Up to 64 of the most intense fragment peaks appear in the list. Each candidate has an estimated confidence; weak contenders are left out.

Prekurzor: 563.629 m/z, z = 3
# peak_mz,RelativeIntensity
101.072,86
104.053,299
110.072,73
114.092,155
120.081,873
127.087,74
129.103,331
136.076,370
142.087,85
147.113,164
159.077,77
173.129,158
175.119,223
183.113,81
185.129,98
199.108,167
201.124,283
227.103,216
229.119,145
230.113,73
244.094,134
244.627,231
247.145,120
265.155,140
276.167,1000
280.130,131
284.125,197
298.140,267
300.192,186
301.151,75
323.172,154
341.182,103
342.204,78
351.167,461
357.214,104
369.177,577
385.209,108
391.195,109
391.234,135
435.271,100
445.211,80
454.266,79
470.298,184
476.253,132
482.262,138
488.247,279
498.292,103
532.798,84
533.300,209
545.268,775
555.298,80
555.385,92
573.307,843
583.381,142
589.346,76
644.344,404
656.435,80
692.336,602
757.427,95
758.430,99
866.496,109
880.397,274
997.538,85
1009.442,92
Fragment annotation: 104.053 [imm(M)], 120.081 [imm(F)], 175.119 [y1+], 244.627 [y4++], 276.167 [y2+], 284.125 [internal PEG], 342.204 [internal DLI], 357.214 [b3+], 391.195 [y3+], 470.298 [b4+], 488.247 [y4+], 545.268 [y5+], 555.385 [a5+], 583.381 [b5+], 692.336 [y6+], 866.496 [b8+], 880.397 [y8+], 997.538 [b9+], 1009.442 [y9+]
Candidates, best first:
- IKDLIPEGMFGPDTR (confidence 0.99)
Mods: none
Monoisotopic mass: 1687.8603 Da
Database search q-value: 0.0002
Protein: Leukocyte elastase inhibitor-like (LOC116293968, A0A6P8HXD8)
Location: 185-199
Order not shown by the fragments: I1-D3

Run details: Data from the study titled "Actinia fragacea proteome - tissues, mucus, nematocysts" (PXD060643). Sample organism: Actinia fragacea. Conditions of this sample: extract: SDT buffer protein extract, trypsin digest. The digestion used trypsin. MS/MS on Q Exactive HF, fragmentation by HCD.